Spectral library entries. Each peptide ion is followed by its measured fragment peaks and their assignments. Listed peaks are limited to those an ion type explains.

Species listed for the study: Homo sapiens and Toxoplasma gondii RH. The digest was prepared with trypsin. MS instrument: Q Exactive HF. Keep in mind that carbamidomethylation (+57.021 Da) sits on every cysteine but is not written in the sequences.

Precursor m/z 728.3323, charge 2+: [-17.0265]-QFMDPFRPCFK
    (120.081,47) immonium F
    (129.103,22) y1-H2O
    (147.113,18) y1
    (231.115,19) a2
    (294.187,20) y2
    (390.149,35) b3
    (401.231,53) int PFR
    (467.737,26) y7-NH3(2+)
    (476.249,417) y7(2+)
    (551.265,114) y4
    (658.315,71) int PFRPC
    (664.301,21) y10-NH3(2+)
    (805.383,97) int PFRPCF
    (837.413,49) y6-NH3
    (877.404,25) a7
    (905.397,155) b7
    (934.465,126) y7-NH3
    (951.491,999) y7
    (1066.525,153) y8
How sure: firm

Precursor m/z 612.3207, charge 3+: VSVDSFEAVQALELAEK
    (120.081,758) immonium F
    (129.102,88) y1-H2O
    (130.087,70) y1-NH3
    (147.113,116) y1
    (258.145,267) y2-H2O
    (276.155,203) y2
    (347.194,224) y3
    (348.154,80) int FEA
    (364.150,85) int SFE
    (435.189,97) int SFEA
    (442.249,355) y8-H2O(2+)
    (460.282,340) y4
    (589.317,288) y5
    (702.408,417) y6
    (773.436,999) y7
    (817.372,722) b8-H2O
    (884.476,740) y8-NH3
    (901.494,863) y8
How sure: firm